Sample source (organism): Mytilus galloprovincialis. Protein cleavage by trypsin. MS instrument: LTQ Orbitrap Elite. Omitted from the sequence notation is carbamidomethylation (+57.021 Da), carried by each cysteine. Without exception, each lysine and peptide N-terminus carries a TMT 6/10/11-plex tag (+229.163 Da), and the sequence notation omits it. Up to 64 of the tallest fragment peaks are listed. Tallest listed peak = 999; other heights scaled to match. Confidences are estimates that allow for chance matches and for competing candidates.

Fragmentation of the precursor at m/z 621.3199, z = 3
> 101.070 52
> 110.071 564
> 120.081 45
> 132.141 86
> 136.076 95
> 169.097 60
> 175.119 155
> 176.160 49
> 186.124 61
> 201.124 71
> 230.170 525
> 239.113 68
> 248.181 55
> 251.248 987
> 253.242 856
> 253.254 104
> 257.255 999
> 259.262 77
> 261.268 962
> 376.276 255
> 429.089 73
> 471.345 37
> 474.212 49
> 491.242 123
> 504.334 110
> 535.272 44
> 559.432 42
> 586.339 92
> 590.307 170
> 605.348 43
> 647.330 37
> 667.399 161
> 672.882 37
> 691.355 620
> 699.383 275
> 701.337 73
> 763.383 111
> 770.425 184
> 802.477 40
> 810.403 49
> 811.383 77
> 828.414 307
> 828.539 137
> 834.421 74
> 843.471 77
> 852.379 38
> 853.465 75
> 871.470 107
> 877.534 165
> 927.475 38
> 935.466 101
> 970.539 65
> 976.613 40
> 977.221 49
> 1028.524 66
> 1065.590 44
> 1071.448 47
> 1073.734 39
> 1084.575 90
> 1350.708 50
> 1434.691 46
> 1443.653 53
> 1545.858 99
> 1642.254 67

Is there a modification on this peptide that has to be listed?
Yes, it has oxidation on M1.

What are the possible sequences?
M[Oxidation]GTLDATVHTVMANR
Estimated probability: 0.99

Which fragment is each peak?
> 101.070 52 [unknown]
> 110.071 564 [immonium H]
> 120.081 45 [unknown]
> 132.141 86 [unknown]
> 136.076 95 [unknown]
> 169.097 60 [unknown]
> 175.119 155 [y1]
> 176.160 49 [unknown]
> 186.124 61 [unknown]
> 201.124 71 [unknown]
> 230.170 525 [tag ion]
> 239.113 68 [unknown]
> 248.181 55 [unknown]
> 251.248 987 [unknown]
> 253.242 856 [unknown]
> 253.254 104 [unknown]
> 257.255 999 [unknown]
> 259.262 77 [unknown]
> 261.268 962 [unknown]
> 376.276 255 [unknown]
> 429.089 73 [unknown]
> 471.345 37 [unknown]
> 474.212 49 [y4-NH3]
> 491.242 123 [y4]
> 504.334 110 [unknown]
> 535.272 44 [b3]
> 559.432 42 [unknown]
> 586.339 92 [unknown]
> 590.307 170 [y5]
> 605.348 43 [unknown]
> 647.330 37 [unknown]
> 667.399 161 [unknown]
> 672.882 37 [unknown]
> 691.355 620 [y6]
> 699.383 275 [b5-CH4SO]
> 701.337 73 [unknown]
> 763.383 111 [b5]
> 770.425 184 [b6-CH4SO]
> 802.477 40 [unknown]
> 810.403 49 [y7-H2O]
> 811.383 77 [y7-NH3]
> 828.414 307 [y7]
> 828.539 137 [unknown]
> 834.421 74 [b6]
> 843.471 77 [unknown]
> 852.379 38 [unknown]
> 853.465 75 [unknown]
> 871.470 107 [b7-CH4SO]
> 877.534 165 [unknown]
> 927.475 38 [y8]
> 935.466 101 [b7]
> 970.539 65 [b8-CH4SO]
> 976.613 40 [unknown]
> 977.221 49 [unknown]
> 1028.524 66 [y9]
> 1065.590 44 [unknown]
> 1071.448 47 [unknown]
> 1073.734 39 [unknown]
> 1084.575 90 [unknown]
> 1350.708 50 [unknown]
> 1434.691 46 [unknown]
> 1443.653 53 [unknown]
> 1545.858 99 [unknown]
> 1642.254 67 [unknown]

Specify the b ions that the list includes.
b3, b5, b6 and b7.

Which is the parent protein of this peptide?
protein disulfide-isomerase (MGAL_10B043772, A0A8B6FXU3), residues 172 to 186.